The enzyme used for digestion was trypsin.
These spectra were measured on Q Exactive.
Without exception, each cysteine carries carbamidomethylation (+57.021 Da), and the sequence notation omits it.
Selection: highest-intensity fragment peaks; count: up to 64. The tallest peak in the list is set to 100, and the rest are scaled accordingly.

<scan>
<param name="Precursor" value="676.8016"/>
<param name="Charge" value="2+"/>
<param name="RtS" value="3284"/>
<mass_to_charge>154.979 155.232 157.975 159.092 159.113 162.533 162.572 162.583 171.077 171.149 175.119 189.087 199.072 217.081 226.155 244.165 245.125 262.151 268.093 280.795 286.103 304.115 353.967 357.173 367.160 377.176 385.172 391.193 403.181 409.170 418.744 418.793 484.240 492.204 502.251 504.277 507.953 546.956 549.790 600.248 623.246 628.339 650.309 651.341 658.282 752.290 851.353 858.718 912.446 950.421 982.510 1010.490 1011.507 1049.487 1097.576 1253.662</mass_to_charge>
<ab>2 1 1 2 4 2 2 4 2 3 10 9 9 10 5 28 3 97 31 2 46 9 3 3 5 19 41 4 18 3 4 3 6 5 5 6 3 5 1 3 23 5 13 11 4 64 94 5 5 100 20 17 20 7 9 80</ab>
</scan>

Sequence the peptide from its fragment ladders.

The 2+ precursor ion, m/z 676.8016, has neutral mass 1351.589 Da.

y ladder, starting at 19.018 for water plus a proton, read from the C-terminus:
y1 175.119: +156.101 = R
y2 262.151: +87.032 = S
y3 377.176: +115.025 = perhaps D
y4 492.204: +115.028 = D
y5 623.246: +131.042 = M
y6 752.290: +129.044 = E
y7 851.353: +99.063 = V
y8 950.421: +99.068 = V
y9 1049.487: +99.066 = V
From the last y ion to the whole peptide (MH+): 303.11 = an unread stretch

From a start of one proton (1.007), the b ions read from the N-terminal end:
b2 217.081: +216.074 = a gap consistent with D + T, or E + S
b3 304.115: +87.034 = S
b4 403.181: +99.066 = V
b5 502.251: +99.070 = V

Together the steps give <gap 216.074>SVVVEMD<gap 115.025>SR, with each open stretch written as its mass.

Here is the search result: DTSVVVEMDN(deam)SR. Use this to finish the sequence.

216.074 = DT (calculated 216.075)
115.025 = N(deam) (calculated 115.027)
Whole peptide: calculated 1351.593 Da, measured 1351.589.

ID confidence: 99%
Assigned peaks: 175.119: y1, 262.151: y2, 377.176: y3, 492.204: y4, 623.246: y5, 752.290: y6, 851.353: y7, 950.421: y8, 1049.487: y9, 217.081: b2, 304.115: b3, 403.181: b4, 502.251: b5, 245.125: y2-NH3, 199.072: b2-H2O, 286.103: b3-H2O, 385.172: b4-H2O, 484.240: b5-H2O, 189.087: a2